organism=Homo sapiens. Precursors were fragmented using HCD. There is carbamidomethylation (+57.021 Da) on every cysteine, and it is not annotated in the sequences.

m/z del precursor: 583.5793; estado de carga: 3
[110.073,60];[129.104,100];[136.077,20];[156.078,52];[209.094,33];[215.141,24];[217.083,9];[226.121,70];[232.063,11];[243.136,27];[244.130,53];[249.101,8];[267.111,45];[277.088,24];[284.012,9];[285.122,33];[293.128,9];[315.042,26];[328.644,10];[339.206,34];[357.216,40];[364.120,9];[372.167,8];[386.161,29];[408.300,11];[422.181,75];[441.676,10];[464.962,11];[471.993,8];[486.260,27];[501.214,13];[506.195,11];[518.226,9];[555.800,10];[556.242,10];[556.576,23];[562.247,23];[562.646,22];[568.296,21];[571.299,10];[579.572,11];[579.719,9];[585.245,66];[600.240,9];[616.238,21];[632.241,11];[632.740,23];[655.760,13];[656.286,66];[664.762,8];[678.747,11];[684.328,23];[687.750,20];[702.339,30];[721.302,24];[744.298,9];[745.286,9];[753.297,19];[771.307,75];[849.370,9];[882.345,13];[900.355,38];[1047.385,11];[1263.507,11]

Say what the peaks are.
imm(H) at 110.073, imm(Y) at 136.077, y(1) at 156.078, internal LE-28 at 215.141, internal ES at 217.083, b(2)-18 at 226.121, internal LE at 243.136, b(2) at 244.130, y(2)-18 at 267.111, internal EM[Oxidation] at 277.088, y(2) at 285.122, y(4)^2+ at 293.128, y(5)^2+ at 328.644, b(3)-18 at 339.206, b(3) at 357.216, internal SEM[Oxidation] at 364.120, internal AYH at 372.167, y(6)^2+ at 386.161, y(3) at 422.181, y(7)-18^2+ at 441.676, b(4) at 486.260, internal AYHE at 501.214, prec-64^3+ at 562.247, y(9)-18^2+ at 579.719, y(4) at 585.245, y(10)-64^2+ at 600.240, y(10)^2+ at 632.241, b(11)-17^2+ at 655.760, y(5) at 656.286, b(6)-18 at 684.328, y(11)-18^2+ at 687.750, b(6) at 702.339, y(12)-64^2+ at 721.302, y(12)-18^2+ at 744.298, y(12)^2+ at 753.297, y(6) at 771.307, b(7) at 849.370, y(7)-18 at 882.345, y(7) at 900.355, y(8) at 1047.385

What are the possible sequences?
DKLESEM[Oxidation]EDAYHEH
Confidence: very high